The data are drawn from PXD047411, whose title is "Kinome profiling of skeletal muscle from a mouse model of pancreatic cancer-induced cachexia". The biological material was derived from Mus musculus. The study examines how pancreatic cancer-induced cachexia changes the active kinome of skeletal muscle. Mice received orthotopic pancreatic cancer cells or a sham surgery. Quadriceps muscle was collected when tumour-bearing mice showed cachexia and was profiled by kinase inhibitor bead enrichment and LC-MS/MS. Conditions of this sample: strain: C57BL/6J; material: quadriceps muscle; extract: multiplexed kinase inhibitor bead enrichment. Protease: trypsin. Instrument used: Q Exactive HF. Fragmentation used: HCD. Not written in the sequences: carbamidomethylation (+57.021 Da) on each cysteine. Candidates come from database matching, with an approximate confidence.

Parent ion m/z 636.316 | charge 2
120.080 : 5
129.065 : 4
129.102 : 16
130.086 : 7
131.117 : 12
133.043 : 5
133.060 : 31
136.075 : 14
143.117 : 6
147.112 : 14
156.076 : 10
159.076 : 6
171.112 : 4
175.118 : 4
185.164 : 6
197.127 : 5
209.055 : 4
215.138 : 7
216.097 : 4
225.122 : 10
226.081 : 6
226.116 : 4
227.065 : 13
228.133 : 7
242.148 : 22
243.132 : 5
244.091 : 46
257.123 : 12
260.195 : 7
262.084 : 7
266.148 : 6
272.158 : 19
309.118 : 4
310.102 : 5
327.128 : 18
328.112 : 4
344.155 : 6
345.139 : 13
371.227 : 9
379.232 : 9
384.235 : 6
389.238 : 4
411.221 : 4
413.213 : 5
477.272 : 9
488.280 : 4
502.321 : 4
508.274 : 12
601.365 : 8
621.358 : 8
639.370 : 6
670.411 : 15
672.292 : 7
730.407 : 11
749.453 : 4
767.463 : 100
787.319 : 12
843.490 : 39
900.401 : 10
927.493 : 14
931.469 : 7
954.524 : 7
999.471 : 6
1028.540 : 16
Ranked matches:
  DQTCPPAIELK | 99%
Mods: only the fixed ones
Elemental formula: C54H90N14O19S
Share of listed intensity explained: 55%
Source protein: Titin (Ttn, A2ASS6)
Protein positions: 17902-17912
Measured neutral mass: 1270.617 Da
Identified fragments:
ion	m/z
y1-H2O	129.102
y1-NH3	130.086
imm. C(cam)	133.043
y1	147.112
internal IE-CO	215.138
a2	216.097
internal IE-H2O	225.122
b2-H2O	226.081
b2-NH3	227.065
internal IE	243.132
b2	244.091
y2	260.195
internal TC	262.084
internal PPA	266.148
b3-H2O	327.128
b3-NH3	328.112
b3	345.139
y3-H2O	371.227
internal PPAI	379.232
y7++	384.235
y3	389.238
internal PAIE	411.221
y4	502.321
internal PPAIE	508.274
internal PPAIEL	621.358
y6	670.411
y7-H2O	749.453
y7	767.463
y8	927.493
y9	1028.540